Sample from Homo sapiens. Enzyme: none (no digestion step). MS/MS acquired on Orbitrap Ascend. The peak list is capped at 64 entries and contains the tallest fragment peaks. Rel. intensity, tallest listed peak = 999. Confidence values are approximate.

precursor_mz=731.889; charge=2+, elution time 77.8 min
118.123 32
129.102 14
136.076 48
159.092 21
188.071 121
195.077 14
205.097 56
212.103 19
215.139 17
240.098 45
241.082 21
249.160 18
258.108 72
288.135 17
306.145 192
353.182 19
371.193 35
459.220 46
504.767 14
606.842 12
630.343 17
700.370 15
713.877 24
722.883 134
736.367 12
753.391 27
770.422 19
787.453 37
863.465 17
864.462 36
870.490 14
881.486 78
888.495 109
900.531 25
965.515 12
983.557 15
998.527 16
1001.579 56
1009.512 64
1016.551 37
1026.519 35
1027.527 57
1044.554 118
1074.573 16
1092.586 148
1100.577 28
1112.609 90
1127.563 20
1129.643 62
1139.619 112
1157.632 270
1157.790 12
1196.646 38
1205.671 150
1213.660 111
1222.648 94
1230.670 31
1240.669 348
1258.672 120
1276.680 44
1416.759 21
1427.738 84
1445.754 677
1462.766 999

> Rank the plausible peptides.
QELPREKYLTW
Probability correct: 0.99
Alternatives: none found

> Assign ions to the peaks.
mz,ion
1462.77,precursor
1240.67,b10-H2O
1157.63,b9
306.15,y2
1205.67,y9
1092.59,y8
722.88,precursor-H2O^2+
1258.67,b10
1044.55,b8
1139.62,b9-H2O
881.49,b7
258.11,b2
1129.64,a9
1027.53,b8-NH3
205.10,y1
136.08,imm. Y
240.10,b2-H2O
1016.55,a8
864.46,b7-NH3
371.19,b3
753.39,b6
159.09,imm. W
241.08,b2-NH3
353.18,b3-H2O
215.14,LT internal
288.14,y2-H2O
1074.57,y8-H2O
736.37,b6-NH3